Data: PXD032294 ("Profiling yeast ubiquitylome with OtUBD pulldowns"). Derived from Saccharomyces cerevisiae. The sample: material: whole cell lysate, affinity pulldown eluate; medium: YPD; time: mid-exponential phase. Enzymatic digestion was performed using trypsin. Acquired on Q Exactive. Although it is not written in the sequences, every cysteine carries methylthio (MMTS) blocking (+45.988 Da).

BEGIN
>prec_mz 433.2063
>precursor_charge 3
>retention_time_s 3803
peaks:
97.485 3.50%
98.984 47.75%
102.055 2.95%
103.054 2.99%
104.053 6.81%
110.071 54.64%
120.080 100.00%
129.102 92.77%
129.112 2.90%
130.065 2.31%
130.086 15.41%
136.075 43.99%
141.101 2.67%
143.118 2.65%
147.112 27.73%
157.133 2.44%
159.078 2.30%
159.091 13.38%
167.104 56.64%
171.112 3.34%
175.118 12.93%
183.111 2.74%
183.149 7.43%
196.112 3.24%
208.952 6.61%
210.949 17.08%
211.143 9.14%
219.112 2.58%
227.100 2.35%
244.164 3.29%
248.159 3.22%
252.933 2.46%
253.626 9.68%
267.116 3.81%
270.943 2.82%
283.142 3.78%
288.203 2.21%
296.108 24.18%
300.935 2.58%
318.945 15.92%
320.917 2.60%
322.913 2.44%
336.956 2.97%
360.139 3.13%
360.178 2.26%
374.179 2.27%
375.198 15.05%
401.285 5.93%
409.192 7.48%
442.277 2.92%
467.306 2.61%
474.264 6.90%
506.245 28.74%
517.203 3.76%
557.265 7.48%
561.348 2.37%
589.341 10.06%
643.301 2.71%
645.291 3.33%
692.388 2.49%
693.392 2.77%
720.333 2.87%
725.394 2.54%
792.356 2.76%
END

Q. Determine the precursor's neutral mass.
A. 1296.597 Da, which is the difference m/z − 1.00728 multiplied by 3.

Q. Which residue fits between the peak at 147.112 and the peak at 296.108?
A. Spacing 148.996 -> cysteine (C) with methylthio (MMTS) blocking, residue mass 148.997.

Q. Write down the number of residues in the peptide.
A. Its length is 10 residues.

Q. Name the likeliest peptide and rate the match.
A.
1. FKDTYHPICK [98%]

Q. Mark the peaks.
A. 147.112 -> y1, 296.108 -> y2, 409.192 -> y3, 506.245 -> y4, 253.626 -> y4²⁺, 643.301 -> y5, 129.102 -> y1-H2O, 130.086 -> y1-NH3, 183.149 -> internal-PI-CO, 211.143 -> internal-PI, 360.139 -> internal-PIC, 517.203 -> internal-DTYH, 110.071 -> immonium H, 120.080 -> immonium F, 136.075 -> immonium Y

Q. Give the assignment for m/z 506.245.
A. It is y4 at m/z 506.245: the last 4 residues (PICK), charge 1+.

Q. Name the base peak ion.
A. The ion observed at m/z 120.080 is immonium F. It represents the immonium ion of phenylalanine.